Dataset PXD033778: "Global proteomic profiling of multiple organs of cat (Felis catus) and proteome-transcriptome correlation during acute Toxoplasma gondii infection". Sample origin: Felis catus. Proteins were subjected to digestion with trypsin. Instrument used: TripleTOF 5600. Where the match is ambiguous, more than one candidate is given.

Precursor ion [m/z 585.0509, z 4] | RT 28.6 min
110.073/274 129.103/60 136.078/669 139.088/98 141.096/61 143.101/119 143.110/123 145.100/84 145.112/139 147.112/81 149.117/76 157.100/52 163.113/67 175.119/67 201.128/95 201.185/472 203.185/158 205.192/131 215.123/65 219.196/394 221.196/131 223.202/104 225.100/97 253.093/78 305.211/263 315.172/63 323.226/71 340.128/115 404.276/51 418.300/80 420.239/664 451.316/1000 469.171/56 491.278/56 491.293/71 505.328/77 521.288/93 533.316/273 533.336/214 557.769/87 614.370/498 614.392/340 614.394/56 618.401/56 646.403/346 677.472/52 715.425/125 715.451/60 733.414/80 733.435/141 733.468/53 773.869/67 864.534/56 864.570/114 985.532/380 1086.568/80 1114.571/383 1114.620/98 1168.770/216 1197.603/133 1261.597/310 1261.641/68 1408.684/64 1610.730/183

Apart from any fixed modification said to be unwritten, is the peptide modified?
Yes. To be listed: an iTRAQ 8-plex tag on the N-terminus, oxidation on M8 and an iTRAQ 8-plex tag on K14.

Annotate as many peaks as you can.
immonium H 110.073
immonium Y 136.078
int SH 225.100
int HD 253.093
intact tag 305.211
b1 420.239
y1 451.316
a2 505.328
b2 533.316
y2 614.392
a3 618.401
b3 646.403
b4-H2O 715.425
b4 733.435
b6 985.532
a7 1086.568
b7 1114.571
b8-CH4SO 1197.603
b8 1261.597
b9 1408.684
b11 1610.730

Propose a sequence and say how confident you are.
(+304.21)-DLISHDEM(+15.99)FSDIYK(+304.21)
How sure: 0.99
Alternative assignments: none

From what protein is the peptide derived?
Translationally-controlled tumor protein (TPT1, A0ABI7ZQR2), residues 6 to 19.

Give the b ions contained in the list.
b1, b2, b3, b4, b6, b7, b8, b9 and b11.

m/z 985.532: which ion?
m/z 985.532 = b6; the first 6 residues (DLISHD), charge 1+.

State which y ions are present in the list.
y1 and y2.